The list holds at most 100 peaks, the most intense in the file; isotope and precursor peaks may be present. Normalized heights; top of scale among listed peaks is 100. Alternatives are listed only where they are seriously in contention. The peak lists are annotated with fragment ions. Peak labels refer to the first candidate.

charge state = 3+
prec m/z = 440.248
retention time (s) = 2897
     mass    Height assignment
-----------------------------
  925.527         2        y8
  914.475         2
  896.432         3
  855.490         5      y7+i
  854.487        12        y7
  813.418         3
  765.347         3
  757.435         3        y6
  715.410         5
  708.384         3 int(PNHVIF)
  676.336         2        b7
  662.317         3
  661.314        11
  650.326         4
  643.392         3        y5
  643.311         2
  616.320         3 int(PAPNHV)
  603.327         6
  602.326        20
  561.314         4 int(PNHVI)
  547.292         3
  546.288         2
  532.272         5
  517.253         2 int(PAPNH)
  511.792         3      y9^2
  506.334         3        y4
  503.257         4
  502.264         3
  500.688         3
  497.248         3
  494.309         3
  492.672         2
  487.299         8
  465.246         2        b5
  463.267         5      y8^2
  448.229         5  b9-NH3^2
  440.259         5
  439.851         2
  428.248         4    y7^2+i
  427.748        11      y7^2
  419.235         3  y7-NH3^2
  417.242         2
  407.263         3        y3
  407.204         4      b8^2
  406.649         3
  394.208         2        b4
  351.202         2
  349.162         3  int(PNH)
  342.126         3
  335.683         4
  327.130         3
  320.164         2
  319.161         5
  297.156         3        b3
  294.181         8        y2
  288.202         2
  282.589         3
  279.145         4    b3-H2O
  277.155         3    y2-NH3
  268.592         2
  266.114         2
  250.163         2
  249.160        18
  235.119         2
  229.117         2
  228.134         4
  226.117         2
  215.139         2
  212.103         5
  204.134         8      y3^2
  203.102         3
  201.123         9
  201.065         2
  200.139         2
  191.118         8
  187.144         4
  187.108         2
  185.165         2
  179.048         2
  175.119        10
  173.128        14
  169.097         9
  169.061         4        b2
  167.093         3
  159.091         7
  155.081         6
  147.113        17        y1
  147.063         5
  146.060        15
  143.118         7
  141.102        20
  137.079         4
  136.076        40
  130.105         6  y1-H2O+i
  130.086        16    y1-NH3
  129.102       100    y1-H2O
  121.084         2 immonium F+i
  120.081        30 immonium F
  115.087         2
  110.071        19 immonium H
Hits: {"AN[Ammonia-loss]KPAPNHVIFK": 0.75, "other": 0.25}
Measured neutral mass: 1317.722 Da

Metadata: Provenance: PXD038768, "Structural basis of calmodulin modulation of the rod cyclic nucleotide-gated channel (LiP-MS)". The sample material stems from Bos taurus. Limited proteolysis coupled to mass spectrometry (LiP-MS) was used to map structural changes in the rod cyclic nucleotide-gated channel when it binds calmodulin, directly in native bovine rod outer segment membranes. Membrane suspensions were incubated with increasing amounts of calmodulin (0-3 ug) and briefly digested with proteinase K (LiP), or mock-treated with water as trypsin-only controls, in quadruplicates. Experimental condition: material: rod outer segment membranes. Digested with trypsin. Tandem mass spectra were obtained on Orbitrap Exploris 480 by means of HCD fragmentation.